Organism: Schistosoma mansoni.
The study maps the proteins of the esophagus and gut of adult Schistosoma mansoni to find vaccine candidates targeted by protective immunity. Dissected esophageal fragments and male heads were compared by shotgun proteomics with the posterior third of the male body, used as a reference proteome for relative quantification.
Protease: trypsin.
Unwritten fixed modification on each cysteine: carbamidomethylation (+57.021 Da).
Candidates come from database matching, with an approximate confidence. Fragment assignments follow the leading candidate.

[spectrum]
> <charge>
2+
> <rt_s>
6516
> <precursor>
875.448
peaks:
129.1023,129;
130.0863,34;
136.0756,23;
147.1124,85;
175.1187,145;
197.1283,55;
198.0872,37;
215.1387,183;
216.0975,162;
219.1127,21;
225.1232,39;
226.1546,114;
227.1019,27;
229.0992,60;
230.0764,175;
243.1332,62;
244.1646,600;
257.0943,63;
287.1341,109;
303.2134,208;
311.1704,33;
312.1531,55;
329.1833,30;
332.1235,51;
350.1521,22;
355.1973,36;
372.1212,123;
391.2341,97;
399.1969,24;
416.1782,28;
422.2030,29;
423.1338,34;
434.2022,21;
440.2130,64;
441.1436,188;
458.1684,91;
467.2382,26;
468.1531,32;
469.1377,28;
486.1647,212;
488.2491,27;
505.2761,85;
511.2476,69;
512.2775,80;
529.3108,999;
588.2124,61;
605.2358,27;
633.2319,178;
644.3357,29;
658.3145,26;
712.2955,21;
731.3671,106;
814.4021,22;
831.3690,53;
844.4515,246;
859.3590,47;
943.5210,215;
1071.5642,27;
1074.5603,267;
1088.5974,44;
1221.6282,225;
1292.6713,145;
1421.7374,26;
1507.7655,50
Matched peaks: y1 +R = 175.1187; y2 +K = 303.2134; y4 +PE = 529.3108; y5 +D = 644.3357; y6 +S = 731.3671; y7 +L = 844.4515; y8 +V = 943.5210; y9 +M = 1074.5603; y10 +F = 1221.6282; y11 +A = 1292.6713; y13 +SQ = 1507.7655; b2 +EI = 243.1332; y4-NH3 = 512.2775; b2-H2O = 225.1232; b3-H2O = 312.1531; b4-H2O = 440.2130; b5-H2O = 511.2476; b6-H2O = 658.3145; a2 = 215.1387; int. SQ-H2O = 198.0872; int. SQ = 216.0975; int. AF = 219.1127; int. PE = 227.1019; int. SQA = 287.1341; int. ISQ-H2O = 311.1704; int. ISQ = 329.1833; int. AFM = 350.1521; int. PEK = 355.1973; int. SQAF = 434.2022
Best hit: EISQAFMVLSDPEKR
P(correct): 99%
Chemical formula: C76H124N20O25S
Calculated monoisotopic mass: 1748.8767 Da
Bonds covered: 11 of 14
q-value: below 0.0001
From protein: Putative hsp40, subfamily A, members 1,2,4 (G4V805)
Species: Schistosoma mansoni
Precursor neutral mass: 1748.881 Da